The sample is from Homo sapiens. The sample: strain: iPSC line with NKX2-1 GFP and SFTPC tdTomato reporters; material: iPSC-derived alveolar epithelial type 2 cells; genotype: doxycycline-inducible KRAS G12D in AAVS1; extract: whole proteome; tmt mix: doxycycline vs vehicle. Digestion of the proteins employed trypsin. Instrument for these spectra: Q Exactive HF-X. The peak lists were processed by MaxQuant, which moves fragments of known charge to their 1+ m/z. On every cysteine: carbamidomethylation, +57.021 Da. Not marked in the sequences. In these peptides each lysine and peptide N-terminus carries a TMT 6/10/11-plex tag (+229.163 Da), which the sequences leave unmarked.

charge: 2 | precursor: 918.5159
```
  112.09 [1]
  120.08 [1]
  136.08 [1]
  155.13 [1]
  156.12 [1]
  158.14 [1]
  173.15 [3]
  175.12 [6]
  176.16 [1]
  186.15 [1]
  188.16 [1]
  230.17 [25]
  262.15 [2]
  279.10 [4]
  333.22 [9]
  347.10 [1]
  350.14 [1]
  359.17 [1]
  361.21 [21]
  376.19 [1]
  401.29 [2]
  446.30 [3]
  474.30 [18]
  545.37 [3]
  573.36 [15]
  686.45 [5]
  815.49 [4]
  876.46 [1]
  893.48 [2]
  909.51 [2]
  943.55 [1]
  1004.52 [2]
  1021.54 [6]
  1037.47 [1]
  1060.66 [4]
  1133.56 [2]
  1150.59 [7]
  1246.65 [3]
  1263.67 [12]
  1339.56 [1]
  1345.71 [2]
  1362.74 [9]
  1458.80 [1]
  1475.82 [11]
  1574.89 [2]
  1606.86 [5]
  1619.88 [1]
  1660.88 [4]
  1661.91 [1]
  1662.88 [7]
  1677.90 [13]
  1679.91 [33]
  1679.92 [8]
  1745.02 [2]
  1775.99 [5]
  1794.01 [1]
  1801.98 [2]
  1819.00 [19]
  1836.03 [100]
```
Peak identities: 175.12 (y1 +R), 262.15 (y2 +S), 376.19 (y3 +N), 893.48 (y5 +CK), 1021.54 (y6 +Q), 1150.59 (y7 +E), 1263.67 (y8 +I), 1362.74 (y9 +V), 1475.82 (y10 +L), 361.21 (b1 +M), 474.30 (b2 +L), 573.36 (b3 +V), 686.45 (b4 +I), 815.49 (b5 +E), 943.55 (b6 +Q), 1574.89 (b9 +CKN), 1661.91 (b10 +S), 359.17 (y3-NH3), 876.46 (y5-NH3), 1004.52 (y6-NH3), 1133.56 (y7-NH3), 1246.65 (y8-NH3), 1345.71 (y9-NH3), 1458.80 (y10-NH3), 333.22 (a1), 446.30 (a2), 545.37 (a3), 909.51 (p-H2O++), 1836.03 (p), 112.09 (imm. R-NH3), 230.17 (whole tag)
Best candidate: MLVIEQCKNSR
Certainty: 0.99
Alternatives: none in contention
Modifications: only the fixed ones
Molecular formula: C72[13C]8H140N20[15N]2O22S2
Precursor error: +0.5 ppm
Cleavages seen: 9 of 10
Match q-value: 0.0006
Observed mass: 1835.017 Da
Order not shown by the fragments: C7-K8